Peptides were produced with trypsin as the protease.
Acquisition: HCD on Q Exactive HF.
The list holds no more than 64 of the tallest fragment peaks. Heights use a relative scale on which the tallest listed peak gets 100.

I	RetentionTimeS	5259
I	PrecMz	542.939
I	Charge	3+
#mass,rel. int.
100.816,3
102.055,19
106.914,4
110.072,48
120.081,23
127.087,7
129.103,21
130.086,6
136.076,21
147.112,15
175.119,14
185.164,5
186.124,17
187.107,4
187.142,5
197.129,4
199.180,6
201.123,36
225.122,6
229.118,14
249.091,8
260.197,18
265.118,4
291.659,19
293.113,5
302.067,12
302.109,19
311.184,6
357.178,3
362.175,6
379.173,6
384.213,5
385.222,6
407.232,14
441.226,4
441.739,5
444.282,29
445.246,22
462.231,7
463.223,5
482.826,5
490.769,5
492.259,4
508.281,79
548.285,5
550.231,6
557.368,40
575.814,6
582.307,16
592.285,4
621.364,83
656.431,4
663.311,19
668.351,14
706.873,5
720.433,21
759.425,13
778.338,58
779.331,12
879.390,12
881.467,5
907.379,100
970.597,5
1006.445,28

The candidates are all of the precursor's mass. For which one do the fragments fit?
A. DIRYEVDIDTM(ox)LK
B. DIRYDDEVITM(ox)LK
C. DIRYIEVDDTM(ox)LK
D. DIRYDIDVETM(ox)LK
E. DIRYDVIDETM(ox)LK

Candidate B. b and y ions with a match: 7 for A, 14 for B, 8 for C, 8 for D and 8 for E.

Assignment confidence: 99%
Ion assignments:
mz,ion
102.055,imm E
129.103,y1-H2O
130.086,y1-NH3
136.076,imm Y
147.112,y1
201.123,a2
229.118,b2
249.091,int TM(ox)
260.197,y2
311.184,y5++
362.175,int ITM(ox)
385.222,b3
407.232,y3
444.282,y4-CH4SO
508.281,y4
548.285,b4
557.368,y5-CH4SO
621.364,y5
656.431,y6-CH4SO
663.311,b5
720.433,y6
778.338,b6
879.390,a7
907.379,b7
1006.445,b8